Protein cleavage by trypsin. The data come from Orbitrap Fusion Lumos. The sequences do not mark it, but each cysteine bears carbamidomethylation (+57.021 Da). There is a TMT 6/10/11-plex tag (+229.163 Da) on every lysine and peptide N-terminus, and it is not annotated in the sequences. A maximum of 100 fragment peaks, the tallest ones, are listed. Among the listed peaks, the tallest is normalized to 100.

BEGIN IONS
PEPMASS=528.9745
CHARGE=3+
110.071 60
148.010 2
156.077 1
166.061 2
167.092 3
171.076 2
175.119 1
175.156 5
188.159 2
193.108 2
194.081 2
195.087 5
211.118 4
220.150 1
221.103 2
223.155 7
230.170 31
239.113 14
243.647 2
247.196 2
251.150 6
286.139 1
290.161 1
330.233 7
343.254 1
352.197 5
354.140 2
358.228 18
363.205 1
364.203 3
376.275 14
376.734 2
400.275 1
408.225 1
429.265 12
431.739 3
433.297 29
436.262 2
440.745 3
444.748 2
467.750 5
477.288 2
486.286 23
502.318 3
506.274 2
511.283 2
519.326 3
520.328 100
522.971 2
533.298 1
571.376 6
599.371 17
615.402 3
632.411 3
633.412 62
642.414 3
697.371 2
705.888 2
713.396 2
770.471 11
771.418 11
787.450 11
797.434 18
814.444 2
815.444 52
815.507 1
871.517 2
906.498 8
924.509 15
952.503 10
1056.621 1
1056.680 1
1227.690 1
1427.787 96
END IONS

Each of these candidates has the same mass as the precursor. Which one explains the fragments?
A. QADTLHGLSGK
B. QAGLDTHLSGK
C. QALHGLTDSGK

Choose B, QAGLDTHLSGK. The number of matched b and y ions is 9 for A, 15 for B and 8 for C.

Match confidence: high, 99%
Peaks accounted for:
y1 376.275
y2 433.297
y3 520.328
y4 633.412
y5 770.471
y6 871.517
y6++ 436.262
y10 1227.690
b1 358.228
b2 429.265
b3 486.286
b4 599.371
b6 815.444
b7 952.503
b8++ 533.298
y3-H2O 502.318
y4-H2O 615.402
y5-H2O++ 376.734
b5-NH3 697.371
b6-H2O 797.434
b7-H2O++ 467.750
a1 330.233
a4 571.376
a6 787.450
a7 924.509
p-H2O+++ 522.971
internal TH-CO 211.118
internal TH-H2O 221.103
internal HL-CO 223.155
internal TH 239.113
internal HL 251.150
internal GLD 286.139
internal THL 352.197
internal DTH 354.140
H immonium 110.071
tag ion 230.170